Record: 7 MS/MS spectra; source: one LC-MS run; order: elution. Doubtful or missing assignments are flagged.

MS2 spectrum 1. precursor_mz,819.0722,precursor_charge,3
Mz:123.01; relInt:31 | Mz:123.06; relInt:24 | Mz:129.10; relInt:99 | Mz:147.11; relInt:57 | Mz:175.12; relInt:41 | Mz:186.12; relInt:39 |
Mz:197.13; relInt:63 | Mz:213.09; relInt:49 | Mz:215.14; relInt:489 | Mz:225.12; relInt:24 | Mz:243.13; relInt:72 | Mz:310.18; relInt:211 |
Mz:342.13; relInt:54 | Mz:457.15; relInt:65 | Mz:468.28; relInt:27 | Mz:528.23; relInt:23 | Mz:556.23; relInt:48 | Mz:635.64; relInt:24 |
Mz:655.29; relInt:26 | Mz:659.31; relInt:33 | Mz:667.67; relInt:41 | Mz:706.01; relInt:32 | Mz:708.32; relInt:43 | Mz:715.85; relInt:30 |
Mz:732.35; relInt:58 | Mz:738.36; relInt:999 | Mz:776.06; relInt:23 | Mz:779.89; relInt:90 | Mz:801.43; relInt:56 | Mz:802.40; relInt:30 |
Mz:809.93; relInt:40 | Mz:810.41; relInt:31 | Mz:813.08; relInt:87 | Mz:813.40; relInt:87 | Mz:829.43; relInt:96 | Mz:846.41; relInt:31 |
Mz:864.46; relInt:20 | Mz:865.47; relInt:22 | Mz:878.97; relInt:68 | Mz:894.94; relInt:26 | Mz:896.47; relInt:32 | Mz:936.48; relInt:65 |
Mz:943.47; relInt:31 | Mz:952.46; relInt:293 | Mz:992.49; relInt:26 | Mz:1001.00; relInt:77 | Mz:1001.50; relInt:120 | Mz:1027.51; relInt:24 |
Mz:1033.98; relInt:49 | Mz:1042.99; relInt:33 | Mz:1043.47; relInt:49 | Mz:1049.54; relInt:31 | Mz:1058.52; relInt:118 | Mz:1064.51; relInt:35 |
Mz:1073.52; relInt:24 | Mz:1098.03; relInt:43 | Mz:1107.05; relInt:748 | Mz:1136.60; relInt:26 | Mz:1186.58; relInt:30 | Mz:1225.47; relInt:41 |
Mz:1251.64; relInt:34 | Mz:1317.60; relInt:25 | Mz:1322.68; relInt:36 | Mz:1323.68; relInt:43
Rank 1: EIPDEDVVKIMGHRQPGEDYK
Reliability: secure, 99%
Other candidates: n/a
PTMs: none; Monoisotopic mass: 2454.1849 Da; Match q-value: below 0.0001
Identified fragments:
y1-H2O	129.10
y1	147.11
internal-PD	213.09
a2	215.14
b2-H2O	225.12
b2	243.13
y2	310.18
internal-PDE	342.13
internal-PDEDVV	655.29
y11 2+	659.31
y18 3+	706.01
y6	708.32
y12 2+	715.85
b13 2+	732.35
y19 3+	738.36
y13 2+	779.89
b14 2+	810.41
prec-H2O 3+	813.08
prec-NH3 3+	813.40
y14 2+	829.43
y15 2+	878.97
y16 2+	936.48
y8	992.49
y17 2+	1001.00
y17 2+ isotope	1001.50
y18 2+	1058.52
b19-H2O 2+	1064.51
b19 2+	1073.52
y19-H2O 2+	1098.03
y19 2+	1107.05
y10	1186.58
b11-H2O	1251.64
y11	1317.60

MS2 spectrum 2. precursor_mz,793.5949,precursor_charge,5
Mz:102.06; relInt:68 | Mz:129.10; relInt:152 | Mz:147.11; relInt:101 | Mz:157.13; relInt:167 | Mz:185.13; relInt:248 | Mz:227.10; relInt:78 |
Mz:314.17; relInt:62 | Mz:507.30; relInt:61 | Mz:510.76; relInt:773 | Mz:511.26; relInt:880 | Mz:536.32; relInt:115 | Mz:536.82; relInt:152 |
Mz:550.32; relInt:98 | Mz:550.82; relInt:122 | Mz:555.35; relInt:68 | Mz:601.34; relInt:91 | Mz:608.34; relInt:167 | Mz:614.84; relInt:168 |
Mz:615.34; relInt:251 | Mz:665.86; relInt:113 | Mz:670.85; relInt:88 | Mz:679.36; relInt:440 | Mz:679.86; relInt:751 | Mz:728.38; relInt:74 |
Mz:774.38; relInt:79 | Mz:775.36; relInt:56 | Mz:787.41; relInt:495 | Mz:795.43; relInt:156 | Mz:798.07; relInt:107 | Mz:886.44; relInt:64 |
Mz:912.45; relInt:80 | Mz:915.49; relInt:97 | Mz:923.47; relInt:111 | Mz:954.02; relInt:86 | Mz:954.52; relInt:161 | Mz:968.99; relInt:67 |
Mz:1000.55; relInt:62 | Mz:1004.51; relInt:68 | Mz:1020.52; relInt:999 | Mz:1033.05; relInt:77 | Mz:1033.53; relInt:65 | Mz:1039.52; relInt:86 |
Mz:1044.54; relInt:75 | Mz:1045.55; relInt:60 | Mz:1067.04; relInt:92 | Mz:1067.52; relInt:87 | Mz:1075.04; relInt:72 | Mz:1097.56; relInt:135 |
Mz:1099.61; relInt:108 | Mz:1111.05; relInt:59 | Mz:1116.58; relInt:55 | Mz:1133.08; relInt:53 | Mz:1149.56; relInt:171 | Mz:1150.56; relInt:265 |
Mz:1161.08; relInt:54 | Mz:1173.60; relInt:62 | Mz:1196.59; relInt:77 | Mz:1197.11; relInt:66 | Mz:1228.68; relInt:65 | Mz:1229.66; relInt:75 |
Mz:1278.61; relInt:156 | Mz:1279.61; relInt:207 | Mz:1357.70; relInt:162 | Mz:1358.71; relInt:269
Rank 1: AKETSEQVTDAANQVATAAADQSAKLQDTSDELEKTAK
Reliability: uncertain, 60%
Other candidates: n/a
Identified fragments:
imm(E)	102.06
y1-H2O	129.10
y1	147.11
y9 2+	510.76
y9 2+ isotope	511.26
y22 3+	774.38
y23 3+	798.07
y8-H2O	915.49
y9	1020.52
y19 2+	1039.52
y20 2+	1075.04
y22 2+	1161.08
y23 2+	1196.59
Probable co-eluting peptide: LAEKLKEMGVEEPEWTNFVK [z=3] - b2 185.13, y4 507.30, b5 555.35, y5 608.34, b9 1000.55, b10 1099.61, y9 1149.56, b12 1357.70

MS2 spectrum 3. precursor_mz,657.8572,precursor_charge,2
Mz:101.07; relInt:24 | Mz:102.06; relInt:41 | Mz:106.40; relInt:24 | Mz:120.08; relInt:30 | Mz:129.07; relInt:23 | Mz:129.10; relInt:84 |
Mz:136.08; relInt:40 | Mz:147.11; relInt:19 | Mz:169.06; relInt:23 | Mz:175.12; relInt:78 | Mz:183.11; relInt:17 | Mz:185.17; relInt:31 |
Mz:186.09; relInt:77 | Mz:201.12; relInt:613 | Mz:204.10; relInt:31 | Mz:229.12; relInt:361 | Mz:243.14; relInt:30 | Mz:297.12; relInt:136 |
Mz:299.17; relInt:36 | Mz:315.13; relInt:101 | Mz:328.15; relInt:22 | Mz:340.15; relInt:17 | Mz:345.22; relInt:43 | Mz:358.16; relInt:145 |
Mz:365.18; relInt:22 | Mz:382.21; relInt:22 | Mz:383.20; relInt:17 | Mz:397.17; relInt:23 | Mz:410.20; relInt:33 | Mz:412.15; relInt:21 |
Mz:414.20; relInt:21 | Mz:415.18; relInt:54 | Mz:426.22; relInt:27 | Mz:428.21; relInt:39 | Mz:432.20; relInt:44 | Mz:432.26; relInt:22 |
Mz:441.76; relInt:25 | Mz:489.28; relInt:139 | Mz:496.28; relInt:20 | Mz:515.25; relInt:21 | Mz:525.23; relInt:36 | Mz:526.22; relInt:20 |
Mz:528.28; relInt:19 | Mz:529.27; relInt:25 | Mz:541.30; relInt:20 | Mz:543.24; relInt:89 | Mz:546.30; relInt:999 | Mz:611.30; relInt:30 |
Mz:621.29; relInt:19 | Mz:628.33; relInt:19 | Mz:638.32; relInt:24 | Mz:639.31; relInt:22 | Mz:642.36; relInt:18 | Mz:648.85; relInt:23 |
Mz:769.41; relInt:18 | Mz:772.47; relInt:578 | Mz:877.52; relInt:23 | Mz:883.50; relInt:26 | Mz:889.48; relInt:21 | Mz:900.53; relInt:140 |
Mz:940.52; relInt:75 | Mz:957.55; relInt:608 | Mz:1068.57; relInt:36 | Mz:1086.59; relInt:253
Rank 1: DLEGQLLGGSGLR
Reliability: secure, 99%
Other candidates: n/a
PTMs: none; Monoisotopic mass: 1313.6939 Da; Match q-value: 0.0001
Identified fragments:
imm(Q)	101.07
imm(E)	102.06
y1	175.12
internal-GQ	186.09
a2	201.12
b2	229.12
internal-LE	243.14
internal-EGQ-H2O	297.12
internal-GQL	299.17
internal-EGQ	315.13
b3-H2O	340.15
y3	345.22
b3	358.16
b4-H2O	397.17
b4	415.18
internal-LEGQ	428.21
y9-H2O 2+	441.76
y5	489.28
a5	515.25
b5-H2O	525.23
b5-NH3	526.22
y6-NH3	529.27
b5	543.24
y6	546.30
b6-H2O	638.32
b6-NH3	639.31
y7-NH3	642.36
prec-H2O 2+	648.85
b7	769.41
y8	772.47
y9-NH3	883.50
y9	900.53
y10-NH3	940.52
y10	957.55
y11-H2O	1068.57
y11	1086.59

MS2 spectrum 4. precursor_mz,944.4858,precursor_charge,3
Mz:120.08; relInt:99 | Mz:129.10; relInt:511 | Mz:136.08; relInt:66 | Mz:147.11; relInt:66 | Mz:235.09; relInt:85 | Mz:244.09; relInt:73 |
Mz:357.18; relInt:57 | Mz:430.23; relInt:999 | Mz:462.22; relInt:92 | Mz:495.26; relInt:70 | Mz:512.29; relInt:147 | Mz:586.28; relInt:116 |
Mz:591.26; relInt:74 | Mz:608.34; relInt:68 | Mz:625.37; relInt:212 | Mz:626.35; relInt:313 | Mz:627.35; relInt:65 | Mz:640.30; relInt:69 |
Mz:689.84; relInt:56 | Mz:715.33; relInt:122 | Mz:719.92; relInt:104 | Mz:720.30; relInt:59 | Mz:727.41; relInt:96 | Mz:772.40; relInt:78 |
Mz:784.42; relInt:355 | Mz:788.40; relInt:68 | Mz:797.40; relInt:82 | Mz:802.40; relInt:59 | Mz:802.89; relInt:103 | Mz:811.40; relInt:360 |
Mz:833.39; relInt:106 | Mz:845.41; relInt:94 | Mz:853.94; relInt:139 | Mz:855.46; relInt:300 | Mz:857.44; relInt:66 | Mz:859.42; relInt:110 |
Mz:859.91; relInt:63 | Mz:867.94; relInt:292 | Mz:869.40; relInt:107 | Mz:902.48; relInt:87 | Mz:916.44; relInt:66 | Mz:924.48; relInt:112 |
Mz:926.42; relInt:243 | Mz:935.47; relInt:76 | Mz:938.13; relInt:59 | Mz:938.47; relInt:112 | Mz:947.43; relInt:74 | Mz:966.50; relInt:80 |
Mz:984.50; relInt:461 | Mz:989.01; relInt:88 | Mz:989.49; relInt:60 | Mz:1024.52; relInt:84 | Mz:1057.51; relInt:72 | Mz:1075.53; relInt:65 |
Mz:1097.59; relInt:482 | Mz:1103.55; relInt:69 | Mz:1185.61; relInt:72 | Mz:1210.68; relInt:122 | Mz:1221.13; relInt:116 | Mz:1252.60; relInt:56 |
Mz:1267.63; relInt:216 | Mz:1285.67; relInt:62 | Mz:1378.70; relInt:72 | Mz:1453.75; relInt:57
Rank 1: MMKAEELNKGFVNEIIEAGTPVPGEK
Reliability: secure, 99%
Other candidates: n/a
PTMs: none; Monoisotopic mass: 2830.4245 Da; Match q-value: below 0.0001
Identified fragments:
imm(F)	120.08
y1-H2O	129.10
y1	147.11
a2	235.09
internal-NE	244.09
internal-ELN	357.18
y4	430.23
b4	462.22
b5	591.26
y6-H2O	608.34
y6	626.35
b12 2+	689.84
b6	720.30
y7	727.41
y8	784.42
b14-NH3 2+	802.89
b14 2+	811.40
b7	833.39
y9	855.46
b15-NH3 2+	859.42
b15 2+	867.94
b16 2+	924.48
prec-H2O 3+	938.47
b8	947.43
y10-H2O	966.50
y10	984.50
b17 2+	989.01
b18 2+	1024.52
b9-H2O	1057.51
b9	1075.53
y11	1097.59
b20 2+	1103.55
y22 2+	1185.61
y12	1210.68
y23 2+	1221.13
b12	1378.70
y14	1453.75

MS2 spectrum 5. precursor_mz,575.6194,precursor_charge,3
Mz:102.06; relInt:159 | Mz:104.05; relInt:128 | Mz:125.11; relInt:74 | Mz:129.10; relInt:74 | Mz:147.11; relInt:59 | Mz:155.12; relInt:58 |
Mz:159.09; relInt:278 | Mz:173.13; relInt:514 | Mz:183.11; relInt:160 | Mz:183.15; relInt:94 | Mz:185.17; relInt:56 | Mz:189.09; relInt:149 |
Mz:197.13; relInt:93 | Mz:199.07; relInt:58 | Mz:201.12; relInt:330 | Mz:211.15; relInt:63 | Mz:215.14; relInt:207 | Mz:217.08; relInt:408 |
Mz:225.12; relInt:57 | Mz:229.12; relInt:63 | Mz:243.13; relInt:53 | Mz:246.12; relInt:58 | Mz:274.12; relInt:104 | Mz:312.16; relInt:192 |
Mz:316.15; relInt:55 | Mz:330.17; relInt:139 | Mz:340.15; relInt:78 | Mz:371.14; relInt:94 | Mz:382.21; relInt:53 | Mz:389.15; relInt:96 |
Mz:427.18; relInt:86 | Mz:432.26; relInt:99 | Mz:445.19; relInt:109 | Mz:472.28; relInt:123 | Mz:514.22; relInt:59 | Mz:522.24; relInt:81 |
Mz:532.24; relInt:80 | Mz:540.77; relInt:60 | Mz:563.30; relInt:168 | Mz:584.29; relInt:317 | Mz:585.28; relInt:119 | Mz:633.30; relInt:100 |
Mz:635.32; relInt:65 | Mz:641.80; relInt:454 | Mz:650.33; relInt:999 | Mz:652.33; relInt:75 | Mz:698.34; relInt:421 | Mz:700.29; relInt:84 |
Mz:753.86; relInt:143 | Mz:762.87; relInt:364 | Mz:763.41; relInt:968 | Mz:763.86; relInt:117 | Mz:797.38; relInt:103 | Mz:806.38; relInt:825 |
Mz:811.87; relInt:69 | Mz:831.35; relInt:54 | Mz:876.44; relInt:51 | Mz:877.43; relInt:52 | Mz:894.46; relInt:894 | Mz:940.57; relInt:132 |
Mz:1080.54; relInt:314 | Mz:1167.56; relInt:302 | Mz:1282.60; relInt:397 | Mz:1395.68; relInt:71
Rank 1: LSEIDSWMLSMREK
Reliability: secure, 99%
Other candidates: n/a
PTMs: none; Monoisotopic mass: 1723.8273 Da; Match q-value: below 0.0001
Identified fragments:
imm(E)	102.06
imm(M)	104.05
y1-H2O	129.10
y1	147.11
imm(W)	159.09
a2	173.13
b2-H2O	183.11
internal-SE-CO	189.09
internal-SE-H2O	199.07
b2	201.12
internal-EI-CO	215.14
internal-SE	217.08
internal-EI-H2O	225.12
internal-ID	229.12
internal-EI	243.13
internal-SW-CO	246.12
internal-SW	274.12
b3-H2O	312.16
internal-IDS	316.15
b3	330.17
internal-DSW-H2O	371.14
y6 2+	382.21
internal-DSW	389.15
y3	432.26
internal-SEID	445.19
y8 2+	540.77
y4	563.30
y9 2+	584.29
y5-NH3	633.30
y10 2+	641.80
y5	650.33
y11 2+	698.34
y12-H2O 2+	753.86
y12 2+	762.87
y6	763.41
y13-H2O 2+	797.38
y13 2+	806.38
y7-H2O	876.44
y7-NH3	877.43
y7	894.46
y8	1080.54
y9	1167.56
y10	1282.60
y11	1395.68

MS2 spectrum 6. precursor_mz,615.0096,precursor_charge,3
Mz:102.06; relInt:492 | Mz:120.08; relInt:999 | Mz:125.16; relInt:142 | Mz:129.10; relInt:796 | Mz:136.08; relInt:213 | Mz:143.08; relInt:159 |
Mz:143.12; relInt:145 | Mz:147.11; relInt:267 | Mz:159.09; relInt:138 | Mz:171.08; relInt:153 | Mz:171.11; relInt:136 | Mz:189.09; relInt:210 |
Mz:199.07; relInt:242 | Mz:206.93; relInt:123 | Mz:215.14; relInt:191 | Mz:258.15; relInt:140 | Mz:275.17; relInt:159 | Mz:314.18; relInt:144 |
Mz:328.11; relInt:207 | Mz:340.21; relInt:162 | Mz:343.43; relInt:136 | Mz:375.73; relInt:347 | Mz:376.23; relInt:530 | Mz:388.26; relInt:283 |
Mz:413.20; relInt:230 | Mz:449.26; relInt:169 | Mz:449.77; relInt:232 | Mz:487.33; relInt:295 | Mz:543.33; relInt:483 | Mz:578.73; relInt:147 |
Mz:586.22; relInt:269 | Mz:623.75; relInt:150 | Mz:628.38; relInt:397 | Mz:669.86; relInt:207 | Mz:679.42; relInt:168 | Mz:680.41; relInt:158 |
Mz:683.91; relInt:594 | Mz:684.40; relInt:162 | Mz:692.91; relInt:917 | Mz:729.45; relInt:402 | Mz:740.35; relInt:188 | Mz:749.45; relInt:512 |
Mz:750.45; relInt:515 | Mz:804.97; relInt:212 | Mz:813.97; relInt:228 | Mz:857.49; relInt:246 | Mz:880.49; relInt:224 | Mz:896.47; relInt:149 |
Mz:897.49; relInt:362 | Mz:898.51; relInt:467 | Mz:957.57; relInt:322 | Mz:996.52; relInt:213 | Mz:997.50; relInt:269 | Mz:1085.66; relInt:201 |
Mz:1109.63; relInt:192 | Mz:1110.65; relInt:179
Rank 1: ESEIEAVKEVLEVLQK
Reliability: secure, 99%
Other candidates: n/a
PTMs: none; Monoisotopic mass: 1841.9986 Da; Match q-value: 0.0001
Identified fragments:
a1	102.06
y1-H2O	129.10
internal-AV-CO	143.12
y1	147.11
internal-AV	171.11
a2	189.09
b2-H2O	199.07
y2-NH3	258.15
y2	275.17
b3-H2O	328.11
y3	388.26
y4	487.33
y9 2+	543.33
y11 2+	628.38
b12-H2O 2+	669.86
y12-H2O 2+	683.91
y12-NH3 2+	684.40
y12 2+	692.91
y6	729.45
b7-H2O	740.35
y13 2+	749.45
y14-H2O 2+	804.97
y14 2+	813.97
y15 2+	857.49
y8	957.57
b9-H2O	997.50
y9	1085.66

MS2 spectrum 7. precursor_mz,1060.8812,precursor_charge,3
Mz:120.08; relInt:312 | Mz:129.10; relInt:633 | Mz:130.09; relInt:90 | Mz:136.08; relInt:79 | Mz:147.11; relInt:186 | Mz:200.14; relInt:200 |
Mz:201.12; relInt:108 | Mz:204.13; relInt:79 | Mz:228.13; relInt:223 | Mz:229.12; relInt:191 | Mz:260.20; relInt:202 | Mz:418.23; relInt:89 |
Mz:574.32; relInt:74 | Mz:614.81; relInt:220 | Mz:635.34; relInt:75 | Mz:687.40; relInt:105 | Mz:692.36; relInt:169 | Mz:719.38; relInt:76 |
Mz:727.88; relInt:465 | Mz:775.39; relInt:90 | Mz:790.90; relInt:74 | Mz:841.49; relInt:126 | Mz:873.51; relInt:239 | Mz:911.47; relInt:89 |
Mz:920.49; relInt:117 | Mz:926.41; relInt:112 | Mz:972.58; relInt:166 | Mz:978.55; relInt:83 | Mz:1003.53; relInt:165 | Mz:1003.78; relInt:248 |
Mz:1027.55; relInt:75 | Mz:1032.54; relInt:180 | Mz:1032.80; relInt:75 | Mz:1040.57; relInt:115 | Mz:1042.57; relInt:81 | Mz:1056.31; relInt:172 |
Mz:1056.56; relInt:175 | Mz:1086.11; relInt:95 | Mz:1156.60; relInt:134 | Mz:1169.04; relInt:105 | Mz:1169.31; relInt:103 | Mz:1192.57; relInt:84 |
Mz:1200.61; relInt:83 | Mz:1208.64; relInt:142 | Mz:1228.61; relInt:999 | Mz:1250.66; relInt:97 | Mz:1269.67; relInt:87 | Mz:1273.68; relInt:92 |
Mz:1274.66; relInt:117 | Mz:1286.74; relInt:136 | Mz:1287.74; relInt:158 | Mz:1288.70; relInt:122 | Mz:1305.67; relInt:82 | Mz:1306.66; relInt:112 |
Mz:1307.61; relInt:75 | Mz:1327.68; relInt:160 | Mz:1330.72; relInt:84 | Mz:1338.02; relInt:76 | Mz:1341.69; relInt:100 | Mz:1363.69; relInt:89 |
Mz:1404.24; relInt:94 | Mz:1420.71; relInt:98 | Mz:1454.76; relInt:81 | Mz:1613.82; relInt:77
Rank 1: NILQKLSDDELNAIANSIPENLEEVDVGK
Reliability: secure, 99%
Other candidates: n/a
PTMs: none; Monoisotopic mass: 3179.6198 Da; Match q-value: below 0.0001
Identified fragments:
y1-H2O	129.10
y1-NH3	130.09
y1	147.11
a2	200.14
internal-LS	201.12
y2	204.13
b2	228.13
internal-EV	229.12
y4	418.23
y11 2+	614.81
b11 2+	635.34
b12 2+	692.36
b13-NH3 2+	719.38
b13 2+	727.88
y7	775.39
b17-H2O 2+	911.47
b17 2+	920.49
b9	1027.55
b10	1156.60
y22 2+	1192.57
y11	1228.61
b11	1269.67
y12	1341.69
y26 2+	1420.71
b13	1454.76
y15	1613.82

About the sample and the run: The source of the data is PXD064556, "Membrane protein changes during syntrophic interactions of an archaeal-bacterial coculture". The study covers Nitratidesulfovibrio vulgaris str. Hildenborough and Methanococcus maripaludis S2. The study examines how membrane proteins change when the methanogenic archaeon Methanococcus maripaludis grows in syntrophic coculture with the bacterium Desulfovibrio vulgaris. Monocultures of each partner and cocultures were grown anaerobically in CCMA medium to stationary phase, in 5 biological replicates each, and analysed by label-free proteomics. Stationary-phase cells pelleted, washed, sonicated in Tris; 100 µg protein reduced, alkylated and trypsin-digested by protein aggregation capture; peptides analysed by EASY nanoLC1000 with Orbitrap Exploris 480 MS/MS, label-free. Experimental condition: treatment: monoculture; material: whole cells; medium: CCMA medium, anaerobic, 37 °C; time: stationary phase. Proteins were digested with trypsin. Instrument and fragmentation method: Orbitrap Exploris 480, HCD.